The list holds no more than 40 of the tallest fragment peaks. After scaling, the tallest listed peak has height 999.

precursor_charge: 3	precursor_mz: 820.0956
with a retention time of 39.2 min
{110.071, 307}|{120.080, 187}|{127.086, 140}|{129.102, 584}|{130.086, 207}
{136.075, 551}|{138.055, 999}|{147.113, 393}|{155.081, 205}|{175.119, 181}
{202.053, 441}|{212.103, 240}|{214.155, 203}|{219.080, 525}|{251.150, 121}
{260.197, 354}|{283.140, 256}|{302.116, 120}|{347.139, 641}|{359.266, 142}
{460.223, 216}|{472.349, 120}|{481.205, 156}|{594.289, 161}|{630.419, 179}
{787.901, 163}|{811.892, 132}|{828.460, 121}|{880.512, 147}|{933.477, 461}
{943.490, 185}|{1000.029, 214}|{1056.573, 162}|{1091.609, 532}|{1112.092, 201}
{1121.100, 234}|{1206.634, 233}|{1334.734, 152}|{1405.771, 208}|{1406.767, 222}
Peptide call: AM[Oxidation]QIIDN[Deamidated]HLAKDPNSYSALVLK
Conf.: 95%
Mods: oxidation on M2 and deamidation on N7
Explained intensity: 69%
Bonds covered: 15 of 21
Neutral mass: 2457.265 Da
Fragment assignments: immonium H 110.071; y1-18 129.102; y1-17 130.086; immonium Y 136.075; y1 147.113; b2-64 155.081; internal PN 212.103; b2 219.080; internal HL 251.150; y2 260.197; b3-64 283.140; b3 347.139; y3 359.266; b4 460.223; y4 472.349; internal IDN[Deamidated]H 481.205; y6 630.419; y15(2+) 828.460; y8 880.512; y17(2+) 943.490; y18(2+) 1000.029; y19(2+) 1056.573; y10 1091.609; y20-17(2+) 1112.092; y11 1206.634; y12 1334.734; y13 1405.771; y13 M+1 1406.767

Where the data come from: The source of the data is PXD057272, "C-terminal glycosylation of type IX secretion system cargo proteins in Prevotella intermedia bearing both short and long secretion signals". The sample is from Prevotella intermedia ATCC 25611 = DSM 20706. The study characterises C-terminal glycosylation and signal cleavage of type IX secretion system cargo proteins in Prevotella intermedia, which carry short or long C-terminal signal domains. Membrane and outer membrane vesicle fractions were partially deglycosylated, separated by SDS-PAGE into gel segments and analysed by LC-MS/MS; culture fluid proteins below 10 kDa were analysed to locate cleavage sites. Recorded for this sample: strain: ATCC 25611; medium: brain-heart infusion and tryptic soy broth with hemin, vitamin K and cysteine; time: 24 h growth. enzyme=trypsin. The mass spectrometer used for acquisition was Orbitrap Fusion Lumos.